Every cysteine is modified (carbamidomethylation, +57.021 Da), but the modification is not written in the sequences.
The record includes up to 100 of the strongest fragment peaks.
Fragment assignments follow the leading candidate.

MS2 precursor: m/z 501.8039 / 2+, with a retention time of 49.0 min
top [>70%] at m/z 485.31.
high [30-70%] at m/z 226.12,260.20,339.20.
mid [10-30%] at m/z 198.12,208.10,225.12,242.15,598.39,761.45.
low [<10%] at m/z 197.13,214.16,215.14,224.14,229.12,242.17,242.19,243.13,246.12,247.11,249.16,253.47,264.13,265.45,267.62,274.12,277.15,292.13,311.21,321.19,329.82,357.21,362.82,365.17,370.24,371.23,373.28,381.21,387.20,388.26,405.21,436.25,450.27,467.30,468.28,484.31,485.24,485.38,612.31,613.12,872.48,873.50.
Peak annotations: 260.20 y2 +LK | 388.26 y3 +Q | 485.31 y4 +P | 598.39 y5 +L | 761.45 y6 +Y | 242.15 b2 +LQ | 405.21 b3 +Y | 242.19 y2-H2O | 370.24 y3-H2O | 371.23 y3-NH3 | 467.30 y4-H2O | 468.28 y4-NH3 | 872.48 y7-NH3 | 224.14 b2-H2O | 225.12 b2-NH3 | 387.20 b3-H2O | 214.16 a2 | 198.12 internal PQ-CO | 226.12 internal PQ | 249.16 internal YL-CO | 264.13 internal QY-CO | 277.15 internal YL | 292.13 internal QY | 339.20 internal LPQ
Sequence: LQYLPQLK (secure)
PTMs: none; Elemental formula: C48H79N11O12; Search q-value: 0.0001; Observed mass: 1001.593 Da; Residues whose order the peaks leave open: L1-Q2, L7-K8

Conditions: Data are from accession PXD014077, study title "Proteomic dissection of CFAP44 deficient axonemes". Sample origin: Leishmania mexicana MHOM/GT/2001/U1103. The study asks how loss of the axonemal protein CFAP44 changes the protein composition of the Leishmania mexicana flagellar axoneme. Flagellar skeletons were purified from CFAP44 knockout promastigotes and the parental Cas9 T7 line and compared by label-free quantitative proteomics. Recorded for this sample: strain: MHOM/GT/2001/U1103 Cas9 T7; material: flagellar skeletons (axonemes) of promastigotes; genotype: parental (Cas9 T7); extract: detergent- and salt-insoluble flagellar skeleton fraction. For digestion, trypsin was used. Which instrument and fragmentation? Q Exactive and HCD.